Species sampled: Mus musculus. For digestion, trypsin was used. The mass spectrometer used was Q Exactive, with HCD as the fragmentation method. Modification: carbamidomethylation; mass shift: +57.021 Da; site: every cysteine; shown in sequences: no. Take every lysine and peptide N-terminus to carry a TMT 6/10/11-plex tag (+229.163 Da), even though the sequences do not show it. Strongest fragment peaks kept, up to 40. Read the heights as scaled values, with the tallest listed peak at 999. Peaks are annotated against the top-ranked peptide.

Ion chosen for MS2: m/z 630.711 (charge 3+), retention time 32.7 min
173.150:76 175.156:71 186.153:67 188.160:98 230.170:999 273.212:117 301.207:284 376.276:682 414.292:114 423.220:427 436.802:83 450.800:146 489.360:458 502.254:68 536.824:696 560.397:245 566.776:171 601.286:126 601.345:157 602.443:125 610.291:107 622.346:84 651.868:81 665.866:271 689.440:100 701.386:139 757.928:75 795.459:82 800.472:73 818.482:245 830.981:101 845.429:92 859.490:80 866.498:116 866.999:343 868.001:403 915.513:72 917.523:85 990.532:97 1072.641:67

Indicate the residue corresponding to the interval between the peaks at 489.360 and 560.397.
The interval measures 71.037 and matches alanine (A), residue mass 71.037.

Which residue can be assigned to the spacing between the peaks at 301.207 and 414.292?
Peak-to-peak difference 113.085; matches leucine or isoleucine (L/I), residue mass 113.084.

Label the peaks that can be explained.
y1 = 376.276, y2 = 489.360, y3 = 560.397, y4 = 689.440, y5 = 818.482, y7 = 990.532, y10^2 = 795.459, b1 = 301.207, b2 = 414.292, b4^2 = 450.800, b6 = 1072.641, b6^2 = 536.824, b7^2 = 601.345, b8^2 = 665.866, b9^2 = 701.386, b10^2 = 757.928, y5-H2O = 800.472, a1 = 273.212, tag ion = 230.170

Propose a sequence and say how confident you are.
AIKEGDEEALK (confidence 99%)

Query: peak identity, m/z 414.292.
For m/z 414.292, the assignment is b2: the first 2 residues (AI), charge 1+.

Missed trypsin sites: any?
Yes, 1: after K3.